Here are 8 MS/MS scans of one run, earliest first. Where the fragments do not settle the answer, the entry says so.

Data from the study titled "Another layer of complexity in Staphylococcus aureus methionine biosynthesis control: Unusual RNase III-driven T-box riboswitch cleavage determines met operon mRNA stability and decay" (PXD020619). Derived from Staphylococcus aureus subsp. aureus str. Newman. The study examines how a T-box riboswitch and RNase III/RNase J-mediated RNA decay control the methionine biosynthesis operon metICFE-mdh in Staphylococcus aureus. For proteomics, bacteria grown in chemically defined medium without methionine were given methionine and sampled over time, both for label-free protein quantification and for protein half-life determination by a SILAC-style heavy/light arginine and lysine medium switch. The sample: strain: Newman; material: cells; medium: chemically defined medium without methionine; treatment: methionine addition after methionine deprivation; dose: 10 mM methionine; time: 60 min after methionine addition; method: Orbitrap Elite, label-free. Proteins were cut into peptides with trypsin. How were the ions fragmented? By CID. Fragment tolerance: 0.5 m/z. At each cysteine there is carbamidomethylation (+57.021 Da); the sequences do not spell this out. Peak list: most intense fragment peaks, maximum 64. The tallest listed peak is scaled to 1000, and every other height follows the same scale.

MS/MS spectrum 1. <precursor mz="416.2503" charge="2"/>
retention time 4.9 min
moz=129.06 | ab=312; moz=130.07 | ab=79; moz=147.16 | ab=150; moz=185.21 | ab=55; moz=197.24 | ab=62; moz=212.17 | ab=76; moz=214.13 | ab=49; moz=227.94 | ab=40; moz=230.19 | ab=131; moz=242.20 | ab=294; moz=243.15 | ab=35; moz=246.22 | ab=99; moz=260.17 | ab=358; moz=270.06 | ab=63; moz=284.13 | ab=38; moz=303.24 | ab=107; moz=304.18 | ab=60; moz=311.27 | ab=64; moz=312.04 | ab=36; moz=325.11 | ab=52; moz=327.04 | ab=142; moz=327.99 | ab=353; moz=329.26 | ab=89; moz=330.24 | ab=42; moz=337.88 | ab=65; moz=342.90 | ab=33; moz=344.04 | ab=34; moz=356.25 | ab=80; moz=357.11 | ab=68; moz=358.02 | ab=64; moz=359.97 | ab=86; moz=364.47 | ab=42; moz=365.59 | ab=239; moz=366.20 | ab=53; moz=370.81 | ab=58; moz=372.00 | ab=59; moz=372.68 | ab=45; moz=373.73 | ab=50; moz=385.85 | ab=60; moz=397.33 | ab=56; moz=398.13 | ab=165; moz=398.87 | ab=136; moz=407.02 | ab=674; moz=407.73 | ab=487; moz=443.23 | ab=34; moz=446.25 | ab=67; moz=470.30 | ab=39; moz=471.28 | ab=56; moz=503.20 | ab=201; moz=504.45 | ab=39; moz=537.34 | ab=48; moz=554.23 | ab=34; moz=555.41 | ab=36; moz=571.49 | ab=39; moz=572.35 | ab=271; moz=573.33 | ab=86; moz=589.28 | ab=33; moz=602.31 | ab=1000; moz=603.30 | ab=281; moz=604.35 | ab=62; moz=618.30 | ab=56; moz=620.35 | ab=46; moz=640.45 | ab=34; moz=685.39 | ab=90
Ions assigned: [(147.16, "y1+"), (260.17, "y2+"), (503.20, "y4+"), (602.31, "y5+"), (230.19, "b2+"), (329.26, "b3+"), (443.23, "b4+"), (572.35, "b5+"), (685.39, "b6+"), (129.06, "y1-H2O+"), (242.20, "y2-H2O+"), (212.17, "b2-H2O+"), (311.27, "b3-H2O+"), (554.23, "b5-H2O+"), (407.02, "precursor-H2O++"), (573.33, "b5+ isotope"), (603.30, "y5+ isotope")]
Possible peptides:
- TKVNEIK (probable)

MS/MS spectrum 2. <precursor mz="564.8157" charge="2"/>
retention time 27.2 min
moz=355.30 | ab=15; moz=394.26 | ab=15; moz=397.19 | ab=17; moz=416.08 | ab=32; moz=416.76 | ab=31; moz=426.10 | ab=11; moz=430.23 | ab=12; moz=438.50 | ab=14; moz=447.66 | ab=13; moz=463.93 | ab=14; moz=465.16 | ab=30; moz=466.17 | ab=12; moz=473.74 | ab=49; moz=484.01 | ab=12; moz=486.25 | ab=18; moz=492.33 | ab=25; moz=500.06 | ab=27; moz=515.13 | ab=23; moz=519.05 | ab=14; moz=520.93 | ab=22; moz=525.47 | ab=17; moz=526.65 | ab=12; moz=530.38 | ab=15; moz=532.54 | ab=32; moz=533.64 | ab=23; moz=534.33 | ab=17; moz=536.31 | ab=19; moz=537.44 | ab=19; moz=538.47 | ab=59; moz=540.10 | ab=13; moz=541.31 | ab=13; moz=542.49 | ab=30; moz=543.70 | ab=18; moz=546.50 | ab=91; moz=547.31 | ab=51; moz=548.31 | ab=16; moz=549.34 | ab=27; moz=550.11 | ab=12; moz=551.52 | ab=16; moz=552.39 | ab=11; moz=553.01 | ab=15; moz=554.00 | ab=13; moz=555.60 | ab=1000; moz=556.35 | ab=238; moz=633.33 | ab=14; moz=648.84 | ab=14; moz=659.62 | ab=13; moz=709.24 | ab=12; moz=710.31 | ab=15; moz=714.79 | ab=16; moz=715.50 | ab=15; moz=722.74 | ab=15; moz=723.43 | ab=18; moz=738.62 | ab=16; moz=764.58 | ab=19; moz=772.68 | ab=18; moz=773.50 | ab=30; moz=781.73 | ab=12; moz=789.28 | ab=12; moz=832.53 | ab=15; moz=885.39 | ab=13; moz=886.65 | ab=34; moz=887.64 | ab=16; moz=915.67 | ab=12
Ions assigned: none
Possible peptides: none found

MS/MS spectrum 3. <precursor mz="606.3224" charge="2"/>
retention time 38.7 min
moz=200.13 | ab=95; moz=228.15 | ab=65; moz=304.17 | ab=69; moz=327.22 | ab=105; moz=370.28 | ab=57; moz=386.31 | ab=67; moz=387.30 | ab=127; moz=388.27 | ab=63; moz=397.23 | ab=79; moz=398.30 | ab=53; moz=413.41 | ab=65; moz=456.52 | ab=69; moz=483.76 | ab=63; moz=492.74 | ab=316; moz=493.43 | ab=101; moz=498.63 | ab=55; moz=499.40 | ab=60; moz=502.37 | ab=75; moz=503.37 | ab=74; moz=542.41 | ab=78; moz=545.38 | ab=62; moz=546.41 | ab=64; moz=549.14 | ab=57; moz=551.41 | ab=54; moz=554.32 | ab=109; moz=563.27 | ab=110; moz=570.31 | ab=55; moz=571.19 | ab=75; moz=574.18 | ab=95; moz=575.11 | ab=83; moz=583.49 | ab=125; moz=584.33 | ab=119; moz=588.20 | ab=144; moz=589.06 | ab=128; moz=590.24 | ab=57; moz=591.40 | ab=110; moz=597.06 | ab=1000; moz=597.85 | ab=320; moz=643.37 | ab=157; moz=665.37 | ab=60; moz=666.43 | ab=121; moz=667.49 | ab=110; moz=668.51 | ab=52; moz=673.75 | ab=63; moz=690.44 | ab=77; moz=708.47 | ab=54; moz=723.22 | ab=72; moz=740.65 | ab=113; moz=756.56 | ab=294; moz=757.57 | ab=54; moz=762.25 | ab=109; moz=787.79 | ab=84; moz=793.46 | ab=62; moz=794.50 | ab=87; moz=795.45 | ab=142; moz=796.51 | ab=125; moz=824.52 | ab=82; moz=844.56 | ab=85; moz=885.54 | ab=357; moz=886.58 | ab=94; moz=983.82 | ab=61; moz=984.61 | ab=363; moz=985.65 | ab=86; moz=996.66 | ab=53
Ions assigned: [(413.41, "y3+"), (542.41, "y4+"), (643.37, "y5+"), (756.56, "y6+"), (885.54, "y7+"), (984.61, "y8+"), (492.74, "y8++"), (228.15, "b2+"), (327.22, "b3+"), (551.41, "b5-H2O+"), (200.13, "a2+"), (597.06, "precursor-H2O++"), (757.57, "y6+ isotope"), (886.58, "y7+ isotope"), (985.65, "y8+ isotope")]
Possible peptides:
- NIVELTETHR (probable)

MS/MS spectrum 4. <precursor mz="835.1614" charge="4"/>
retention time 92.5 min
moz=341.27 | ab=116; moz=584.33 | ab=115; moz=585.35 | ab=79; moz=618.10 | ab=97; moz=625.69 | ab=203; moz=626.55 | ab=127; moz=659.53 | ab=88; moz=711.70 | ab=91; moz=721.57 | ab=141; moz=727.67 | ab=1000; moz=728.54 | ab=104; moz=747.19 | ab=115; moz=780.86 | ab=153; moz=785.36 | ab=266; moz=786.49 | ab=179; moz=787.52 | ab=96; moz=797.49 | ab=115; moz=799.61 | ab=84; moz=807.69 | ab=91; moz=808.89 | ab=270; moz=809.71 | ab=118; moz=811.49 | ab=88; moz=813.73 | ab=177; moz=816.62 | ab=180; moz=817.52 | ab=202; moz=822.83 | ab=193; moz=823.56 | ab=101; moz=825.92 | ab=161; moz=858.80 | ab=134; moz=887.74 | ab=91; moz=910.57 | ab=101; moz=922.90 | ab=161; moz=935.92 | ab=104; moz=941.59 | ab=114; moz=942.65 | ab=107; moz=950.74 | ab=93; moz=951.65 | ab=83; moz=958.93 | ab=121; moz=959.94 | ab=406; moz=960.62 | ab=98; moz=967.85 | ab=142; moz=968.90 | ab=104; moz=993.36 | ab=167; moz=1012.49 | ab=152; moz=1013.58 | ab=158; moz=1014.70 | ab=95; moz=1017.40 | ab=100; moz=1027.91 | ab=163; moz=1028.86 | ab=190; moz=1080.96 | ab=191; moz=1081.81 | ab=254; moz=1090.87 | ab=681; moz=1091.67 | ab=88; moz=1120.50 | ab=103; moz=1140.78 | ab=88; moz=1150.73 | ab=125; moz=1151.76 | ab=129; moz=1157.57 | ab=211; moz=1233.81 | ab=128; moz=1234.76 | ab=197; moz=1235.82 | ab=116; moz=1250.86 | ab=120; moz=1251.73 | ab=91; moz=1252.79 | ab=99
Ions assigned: none
Possible peptides: unidentified

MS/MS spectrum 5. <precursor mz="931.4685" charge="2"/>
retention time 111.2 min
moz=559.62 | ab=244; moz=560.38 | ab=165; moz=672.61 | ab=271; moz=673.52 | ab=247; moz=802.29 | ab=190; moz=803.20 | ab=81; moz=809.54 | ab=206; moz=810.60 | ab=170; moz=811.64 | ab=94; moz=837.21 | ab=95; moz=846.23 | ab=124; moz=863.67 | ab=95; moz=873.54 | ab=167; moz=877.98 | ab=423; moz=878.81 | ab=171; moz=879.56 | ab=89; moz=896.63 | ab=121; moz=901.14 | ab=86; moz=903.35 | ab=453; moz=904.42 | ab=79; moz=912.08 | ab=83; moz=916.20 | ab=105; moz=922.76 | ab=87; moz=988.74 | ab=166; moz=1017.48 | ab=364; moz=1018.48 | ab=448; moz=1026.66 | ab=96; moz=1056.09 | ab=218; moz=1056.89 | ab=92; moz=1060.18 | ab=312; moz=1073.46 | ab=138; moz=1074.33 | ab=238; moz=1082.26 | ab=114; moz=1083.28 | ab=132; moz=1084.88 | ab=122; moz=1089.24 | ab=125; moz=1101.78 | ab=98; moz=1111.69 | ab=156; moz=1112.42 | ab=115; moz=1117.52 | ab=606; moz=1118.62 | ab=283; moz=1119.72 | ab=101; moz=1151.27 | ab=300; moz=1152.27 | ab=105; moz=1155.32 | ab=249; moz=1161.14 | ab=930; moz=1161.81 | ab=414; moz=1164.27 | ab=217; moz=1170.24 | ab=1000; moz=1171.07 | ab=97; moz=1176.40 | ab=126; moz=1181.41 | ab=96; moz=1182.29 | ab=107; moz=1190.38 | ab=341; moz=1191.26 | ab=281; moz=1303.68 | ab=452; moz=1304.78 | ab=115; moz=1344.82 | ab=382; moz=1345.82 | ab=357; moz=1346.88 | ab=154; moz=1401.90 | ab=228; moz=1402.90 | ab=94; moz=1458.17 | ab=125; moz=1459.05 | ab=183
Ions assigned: none
Possible peptides: unidentified

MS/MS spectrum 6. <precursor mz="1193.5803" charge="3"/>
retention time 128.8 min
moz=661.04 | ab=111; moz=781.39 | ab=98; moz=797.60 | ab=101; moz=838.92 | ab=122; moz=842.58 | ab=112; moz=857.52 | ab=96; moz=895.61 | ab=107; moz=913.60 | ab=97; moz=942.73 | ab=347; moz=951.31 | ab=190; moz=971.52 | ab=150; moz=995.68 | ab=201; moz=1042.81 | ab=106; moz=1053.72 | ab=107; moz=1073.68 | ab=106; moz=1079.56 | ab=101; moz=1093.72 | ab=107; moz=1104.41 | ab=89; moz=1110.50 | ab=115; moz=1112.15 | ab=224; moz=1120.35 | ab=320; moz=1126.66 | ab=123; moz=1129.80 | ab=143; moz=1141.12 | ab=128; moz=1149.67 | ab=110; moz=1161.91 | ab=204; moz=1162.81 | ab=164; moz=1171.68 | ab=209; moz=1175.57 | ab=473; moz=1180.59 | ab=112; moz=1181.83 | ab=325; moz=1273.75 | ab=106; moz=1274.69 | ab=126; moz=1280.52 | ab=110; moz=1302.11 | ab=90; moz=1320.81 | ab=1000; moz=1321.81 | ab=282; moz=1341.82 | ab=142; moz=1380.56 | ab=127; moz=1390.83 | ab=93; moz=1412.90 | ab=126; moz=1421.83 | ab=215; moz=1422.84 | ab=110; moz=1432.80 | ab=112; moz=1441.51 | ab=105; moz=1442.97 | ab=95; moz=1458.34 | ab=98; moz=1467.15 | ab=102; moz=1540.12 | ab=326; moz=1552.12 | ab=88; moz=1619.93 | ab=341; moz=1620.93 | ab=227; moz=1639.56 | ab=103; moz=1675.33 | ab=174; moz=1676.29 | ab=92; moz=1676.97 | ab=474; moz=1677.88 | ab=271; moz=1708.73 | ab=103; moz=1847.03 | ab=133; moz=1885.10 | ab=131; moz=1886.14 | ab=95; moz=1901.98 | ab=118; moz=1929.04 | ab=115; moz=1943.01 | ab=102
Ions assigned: none
Possible peptides: unassigned

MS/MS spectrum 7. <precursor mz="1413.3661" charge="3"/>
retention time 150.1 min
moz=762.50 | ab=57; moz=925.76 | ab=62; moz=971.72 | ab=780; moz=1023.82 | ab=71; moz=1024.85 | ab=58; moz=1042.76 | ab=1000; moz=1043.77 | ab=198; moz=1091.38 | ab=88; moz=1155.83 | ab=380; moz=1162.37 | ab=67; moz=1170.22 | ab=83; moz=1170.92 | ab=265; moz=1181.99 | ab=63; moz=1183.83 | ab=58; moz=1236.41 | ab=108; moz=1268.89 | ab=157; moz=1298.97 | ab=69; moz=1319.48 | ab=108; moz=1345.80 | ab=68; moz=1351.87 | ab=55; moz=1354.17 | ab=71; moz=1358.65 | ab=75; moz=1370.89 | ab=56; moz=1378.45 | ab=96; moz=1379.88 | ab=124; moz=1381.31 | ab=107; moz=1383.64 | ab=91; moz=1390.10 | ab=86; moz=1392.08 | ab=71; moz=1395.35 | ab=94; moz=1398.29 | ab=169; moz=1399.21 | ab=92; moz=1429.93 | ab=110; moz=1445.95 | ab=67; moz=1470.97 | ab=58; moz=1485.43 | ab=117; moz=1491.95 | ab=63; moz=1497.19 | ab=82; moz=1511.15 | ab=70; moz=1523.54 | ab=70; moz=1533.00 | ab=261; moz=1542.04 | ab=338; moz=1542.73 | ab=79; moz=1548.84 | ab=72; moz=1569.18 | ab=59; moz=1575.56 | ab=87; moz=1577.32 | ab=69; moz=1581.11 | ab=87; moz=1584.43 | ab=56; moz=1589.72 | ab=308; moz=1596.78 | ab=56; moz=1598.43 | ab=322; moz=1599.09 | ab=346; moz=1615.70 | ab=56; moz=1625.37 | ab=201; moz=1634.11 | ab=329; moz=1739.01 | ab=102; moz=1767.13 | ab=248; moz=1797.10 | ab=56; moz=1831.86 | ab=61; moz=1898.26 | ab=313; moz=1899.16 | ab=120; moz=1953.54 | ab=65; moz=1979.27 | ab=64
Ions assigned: none
Possible peptides: none found

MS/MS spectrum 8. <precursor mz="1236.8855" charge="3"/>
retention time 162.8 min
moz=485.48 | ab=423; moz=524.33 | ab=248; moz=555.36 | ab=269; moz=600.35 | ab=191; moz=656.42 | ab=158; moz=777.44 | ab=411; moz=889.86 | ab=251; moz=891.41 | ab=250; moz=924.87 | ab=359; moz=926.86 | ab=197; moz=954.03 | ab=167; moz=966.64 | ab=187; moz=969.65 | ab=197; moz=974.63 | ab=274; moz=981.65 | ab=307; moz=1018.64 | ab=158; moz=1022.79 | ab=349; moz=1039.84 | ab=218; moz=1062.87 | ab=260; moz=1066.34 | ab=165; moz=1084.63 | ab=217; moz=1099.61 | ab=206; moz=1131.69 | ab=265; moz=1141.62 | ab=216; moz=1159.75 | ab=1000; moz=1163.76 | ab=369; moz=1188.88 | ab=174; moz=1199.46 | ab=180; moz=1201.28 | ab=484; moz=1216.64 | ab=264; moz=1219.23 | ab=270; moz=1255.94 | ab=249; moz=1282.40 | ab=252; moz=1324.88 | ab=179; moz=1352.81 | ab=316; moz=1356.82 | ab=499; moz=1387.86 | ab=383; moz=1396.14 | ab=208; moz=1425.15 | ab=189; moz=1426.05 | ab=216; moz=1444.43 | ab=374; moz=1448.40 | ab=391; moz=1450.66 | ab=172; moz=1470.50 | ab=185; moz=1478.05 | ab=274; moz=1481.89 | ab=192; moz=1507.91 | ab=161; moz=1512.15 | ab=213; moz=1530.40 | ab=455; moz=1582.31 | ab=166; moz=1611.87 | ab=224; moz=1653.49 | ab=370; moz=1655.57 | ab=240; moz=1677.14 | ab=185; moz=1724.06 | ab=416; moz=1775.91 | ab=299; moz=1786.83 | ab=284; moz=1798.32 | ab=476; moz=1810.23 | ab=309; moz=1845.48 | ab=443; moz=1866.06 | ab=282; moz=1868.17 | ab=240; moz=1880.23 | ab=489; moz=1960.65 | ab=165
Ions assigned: none
Possible peptides: no reliable match